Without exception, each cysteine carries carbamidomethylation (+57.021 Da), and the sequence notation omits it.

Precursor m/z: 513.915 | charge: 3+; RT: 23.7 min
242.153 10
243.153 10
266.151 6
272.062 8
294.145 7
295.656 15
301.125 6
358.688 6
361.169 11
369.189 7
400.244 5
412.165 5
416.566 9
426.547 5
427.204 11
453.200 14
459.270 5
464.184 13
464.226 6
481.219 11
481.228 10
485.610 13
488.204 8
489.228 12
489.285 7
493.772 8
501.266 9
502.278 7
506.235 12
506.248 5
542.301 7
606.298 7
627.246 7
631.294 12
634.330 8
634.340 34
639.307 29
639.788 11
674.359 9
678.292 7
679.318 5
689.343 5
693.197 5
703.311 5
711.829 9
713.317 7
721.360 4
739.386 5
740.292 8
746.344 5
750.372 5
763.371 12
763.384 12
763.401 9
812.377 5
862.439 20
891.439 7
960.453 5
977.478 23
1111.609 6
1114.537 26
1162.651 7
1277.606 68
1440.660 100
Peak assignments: y4 at 506.24 | y5 +K at 634.33 | y6 +E at 763.37 | y7 +V at 862.44 | y8 +D at 977.48 | y9 +H at 1114.54 | y10 +Y at 1277.61 | y10++ at 639.31 | y11 +Y at 1440.66 | b5 at 678.29 | y6-NH3 at 746.34 | y8-NH3 at 960.45 | y11-H2O++ at 711.83
Best hit: VYYHDVEKEAMR (firm, 99%)
Molecular formula: C68H102N18O21S
Cleavages seen: 8 of 11
Source protein: Polyribonucleotide nucleotidyltransferase (pnp, A0A3M7TIS5)
Taxon: Chryseobacterium nematophagum
Neutral mass: 1538.723 Da
Residues whose order the peaks leave open: E9-R12

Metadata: organism=Chryseobacterium nematophagum. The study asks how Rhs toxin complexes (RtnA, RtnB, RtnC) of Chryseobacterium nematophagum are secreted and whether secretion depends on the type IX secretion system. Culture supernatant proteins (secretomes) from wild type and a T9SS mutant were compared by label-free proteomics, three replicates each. The proteins had been digested by trypsin. Which instrument? timsTOF HT.